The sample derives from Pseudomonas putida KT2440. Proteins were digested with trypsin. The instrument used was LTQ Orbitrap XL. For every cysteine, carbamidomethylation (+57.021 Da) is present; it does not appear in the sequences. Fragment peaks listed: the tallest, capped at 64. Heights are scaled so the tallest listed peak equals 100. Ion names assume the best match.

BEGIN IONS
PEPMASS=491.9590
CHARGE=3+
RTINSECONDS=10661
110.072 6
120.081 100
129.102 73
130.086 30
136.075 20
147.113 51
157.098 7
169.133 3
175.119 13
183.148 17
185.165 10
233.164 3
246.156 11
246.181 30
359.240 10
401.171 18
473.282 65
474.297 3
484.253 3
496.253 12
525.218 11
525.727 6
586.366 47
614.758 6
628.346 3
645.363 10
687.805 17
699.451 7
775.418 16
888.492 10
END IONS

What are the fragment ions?
y1 +R 175.119 | y2 +A 246.156 | y3 +I 359.240 | y4 +N 473.282 | y5 +I 586.366 | y6 +L 699.451 | b6 628.346 | b7 +F 775.418 | b8 +L 888.492 | immonium F 120.081

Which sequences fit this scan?
LMKPSAFLINIAR 99%

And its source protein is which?
2-ketoaldonate reductase / hydroxypyruvate/glyoxylate reductase (ghrB, Q88NF1), residues 225 to 237.

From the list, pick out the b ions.
b6, b7 and b8.

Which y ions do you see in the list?
y1, y2, y3, y4, y5 and y6.